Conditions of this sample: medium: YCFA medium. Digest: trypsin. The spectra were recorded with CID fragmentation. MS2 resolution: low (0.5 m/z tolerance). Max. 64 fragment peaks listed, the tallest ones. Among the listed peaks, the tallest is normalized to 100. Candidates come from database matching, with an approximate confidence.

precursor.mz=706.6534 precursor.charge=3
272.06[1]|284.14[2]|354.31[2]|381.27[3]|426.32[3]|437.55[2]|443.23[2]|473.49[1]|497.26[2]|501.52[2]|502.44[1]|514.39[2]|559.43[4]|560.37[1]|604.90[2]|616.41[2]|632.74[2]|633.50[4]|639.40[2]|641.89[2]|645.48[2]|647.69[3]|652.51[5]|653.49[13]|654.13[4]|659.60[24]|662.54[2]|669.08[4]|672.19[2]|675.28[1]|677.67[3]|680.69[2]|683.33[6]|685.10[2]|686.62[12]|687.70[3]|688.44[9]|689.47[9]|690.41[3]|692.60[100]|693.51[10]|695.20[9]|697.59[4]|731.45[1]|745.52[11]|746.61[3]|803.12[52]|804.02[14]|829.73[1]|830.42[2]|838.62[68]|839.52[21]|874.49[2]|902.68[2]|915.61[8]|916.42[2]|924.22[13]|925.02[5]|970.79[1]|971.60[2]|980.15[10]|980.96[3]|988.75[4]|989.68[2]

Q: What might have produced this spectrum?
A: AAEK[+43.0058]ADDADDAEAATEEKPK (prob. 90%)

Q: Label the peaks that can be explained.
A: 745.52 y(14)^2, 803.12 y(15)^2, 838.62 y(16)^2, 924.22 y(17)^2, 659.60 y(18)^3, 653.49 y(18)-H2O^3

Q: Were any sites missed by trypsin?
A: No missed sites.